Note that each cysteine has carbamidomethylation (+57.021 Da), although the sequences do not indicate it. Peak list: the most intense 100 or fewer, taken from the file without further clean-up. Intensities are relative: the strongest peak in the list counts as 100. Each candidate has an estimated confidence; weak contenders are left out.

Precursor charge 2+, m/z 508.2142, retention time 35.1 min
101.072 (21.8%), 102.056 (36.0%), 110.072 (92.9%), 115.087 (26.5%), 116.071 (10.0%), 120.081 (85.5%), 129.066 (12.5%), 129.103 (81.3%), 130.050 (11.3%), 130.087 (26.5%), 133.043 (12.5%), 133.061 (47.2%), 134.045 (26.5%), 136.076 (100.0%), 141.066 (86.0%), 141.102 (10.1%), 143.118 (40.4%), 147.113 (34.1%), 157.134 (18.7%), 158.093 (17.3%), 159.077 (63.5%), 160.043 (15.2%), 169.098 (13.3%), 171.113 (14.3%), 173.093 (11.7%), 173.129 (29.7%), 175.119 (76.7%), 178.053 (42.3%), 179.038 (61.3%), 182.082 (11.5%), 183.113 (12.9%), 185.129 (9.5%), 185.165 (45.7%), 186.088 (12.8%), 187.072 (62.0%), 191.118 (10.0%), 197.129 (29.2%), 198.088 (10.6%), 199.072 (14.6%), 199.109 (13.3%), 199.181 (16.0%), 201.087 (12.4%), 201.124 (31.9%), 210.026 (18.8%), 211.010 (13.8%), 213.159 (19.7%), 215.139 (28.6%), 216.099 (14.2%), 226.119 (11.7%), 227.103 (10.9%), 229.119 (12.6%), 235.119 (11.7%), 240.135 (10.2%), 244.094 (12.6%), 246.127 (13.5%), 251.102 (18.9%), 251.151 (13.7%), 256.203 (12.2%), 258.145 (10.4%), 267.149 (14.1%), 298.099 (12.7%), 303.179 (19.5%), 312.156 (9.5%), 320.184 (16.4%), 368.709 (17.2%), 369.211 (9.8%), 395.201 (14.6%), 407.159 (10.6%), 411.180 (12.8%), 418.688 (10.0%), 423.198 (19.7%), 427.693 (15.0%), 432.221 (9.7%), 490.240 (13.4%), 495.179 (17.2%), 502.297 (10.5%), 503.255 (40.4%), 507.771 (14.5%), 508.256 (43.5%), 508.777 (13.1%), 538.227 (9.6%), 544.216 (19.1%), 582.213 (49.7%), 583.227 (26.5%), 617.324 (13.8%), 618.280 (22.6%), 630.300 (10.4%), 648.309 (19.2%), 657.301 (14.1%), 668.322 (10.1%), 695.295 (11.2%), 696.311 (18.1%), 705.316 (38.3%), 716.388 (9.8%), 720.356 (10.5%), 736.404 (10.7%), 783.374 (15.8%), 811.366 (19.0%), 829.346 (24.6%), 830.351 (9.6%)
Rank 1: ADGDLHCLD
Confidence: 90%
Also possible: none
Precursor error: +6.1 ppm
Precursor neutral mass: 1014.414 Da
Peak identities: 110.072 [Imm-H]; 133.043 [Imm-C(cam)]; 134.045 [y1]; 159.077 [a2]; 187.072 [b2]; 216.099 [a3]; 229.119 [y2-H2O]; 244.094 [b3]; 407.159 [y3]; 544.216 [y4]; 657.301 [y5]; 829.346 [y7]; 830.351 [y7 isotope]

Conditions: Protein digestion was performed with trypsin. Fragmentation: HCD; instrument: Q Exactive.